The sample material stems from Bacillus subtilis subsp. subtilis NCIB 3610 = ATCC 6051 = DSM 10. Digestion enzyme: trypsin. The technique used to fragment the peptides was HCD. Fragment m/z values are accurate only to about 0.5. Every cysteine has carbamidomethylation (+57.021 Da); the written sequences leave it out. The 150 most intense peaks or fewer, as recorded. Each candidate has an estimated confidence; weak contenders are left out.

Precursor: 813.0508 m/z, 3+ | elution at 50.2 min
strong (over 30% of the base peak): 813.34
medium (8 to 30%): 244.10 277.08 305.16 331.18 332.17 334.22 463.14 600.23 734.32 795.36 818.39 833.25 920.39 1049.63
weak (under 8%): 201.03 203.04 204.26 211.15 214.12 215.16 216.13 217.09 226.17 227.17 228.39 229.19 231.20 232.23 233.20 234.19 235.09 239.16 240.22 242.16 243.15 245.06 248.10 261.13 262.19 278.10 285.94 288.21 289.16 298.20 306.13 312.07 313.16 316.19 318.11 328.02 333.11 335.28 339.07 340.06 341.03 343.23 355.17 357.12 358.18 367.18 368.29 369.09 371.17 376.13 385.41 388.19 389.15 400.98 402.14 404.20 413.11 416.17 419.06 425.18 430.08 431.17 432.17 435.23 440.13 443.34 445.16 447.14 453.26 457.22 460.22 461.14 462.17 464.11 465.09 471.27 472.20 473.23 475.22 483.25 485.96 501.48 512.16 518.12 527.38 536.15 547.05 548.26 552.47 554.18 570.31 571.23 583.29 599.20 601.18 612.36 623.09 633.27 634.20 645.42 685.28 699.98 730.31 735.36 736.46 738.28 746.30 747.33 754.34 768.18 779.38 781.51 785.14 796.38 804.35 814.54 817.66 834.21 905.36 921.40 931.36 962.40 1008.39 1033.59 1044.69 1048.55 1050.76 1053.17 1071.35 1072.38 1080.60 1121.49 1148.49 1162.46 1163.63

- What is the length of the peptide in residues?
  The peptide has 23 residues.

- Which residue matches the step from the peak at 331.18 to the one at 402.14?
  They sit 70.96 apart, and that matches alanine (A) (residue mass 71.04).

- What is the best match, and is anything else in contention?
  {"HTPFASLSDDFADISVTCAAPSK": 0.99}

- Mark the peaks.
  y2-H2O 216.13
y2 234.19
b2 239.16
y3-H2O 313.16
b3-H2O 318.11
y3 331.18
y4 402.14
y5 473.23
b4 483.25
b5 554.18
y6 633.27
y6 13C 634.20
b12++ 645.42
y7 734.32
y7 13C 735.36
b7 754.34
y8 833.25
y8 13C 834.21
y9 920.39
y9 13C 921.40
y10 1033.59
b10 1071.35
y11 1148.49

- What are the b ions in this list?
  b2, b4, b5, b7, b10 and b12.

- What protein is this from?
  Cystathionine beta-lyase PatB (patB, Q08432), residues 212 to 234.